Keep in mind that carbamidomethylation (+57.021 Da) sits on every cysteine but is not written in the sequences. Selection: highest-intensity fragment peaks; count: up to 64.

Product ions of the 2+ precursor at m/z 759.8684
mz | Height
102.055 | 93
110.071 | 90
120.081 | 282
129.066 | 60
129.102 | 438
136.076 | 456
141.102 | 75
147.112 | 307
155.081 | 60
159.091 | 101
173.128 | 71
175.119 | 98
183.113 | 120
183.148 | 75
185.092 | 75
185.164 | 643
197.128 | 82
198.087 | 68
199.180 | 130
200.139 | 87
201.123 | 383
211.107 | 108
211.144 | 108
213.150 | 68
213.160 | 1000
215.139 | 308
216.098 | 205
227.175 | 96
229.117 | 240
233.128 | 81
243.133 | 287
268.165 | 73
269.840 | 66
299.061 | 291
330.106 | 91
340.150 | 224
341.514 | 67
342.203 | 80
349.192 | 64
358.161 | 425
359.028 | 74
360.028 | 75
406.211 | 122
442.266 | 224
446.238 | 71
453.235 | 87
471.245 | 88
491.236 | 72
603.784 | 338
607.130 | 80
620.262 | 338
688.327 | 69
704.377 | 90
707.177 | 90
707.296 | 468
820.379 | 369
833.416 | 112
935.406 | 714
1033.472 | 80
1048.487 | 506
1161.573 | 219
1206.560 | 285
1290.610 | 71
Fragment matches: no ion series assigned
Peptide candidates: no reliable match
Precursor neutral mass: 1517.722 Da

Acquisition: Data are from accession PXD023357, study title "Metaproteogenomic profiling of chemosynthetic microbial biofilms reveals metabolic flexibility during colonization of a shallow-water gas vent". Experimental condition: organism: microbial mat metagenome (Epsilon- and Gammaproteobacteria); material: filamentous microbial biofilm; setting: shallow-water marine gas vent, about 3 m depth; extract: total protein, Laemmli buffer and urea, in-gel trypsin digest; method: label-free nanoLC-MS/MS, C18, Q Exactive HF, data-dependent acquisition. The proteins were cleaved with trypsin.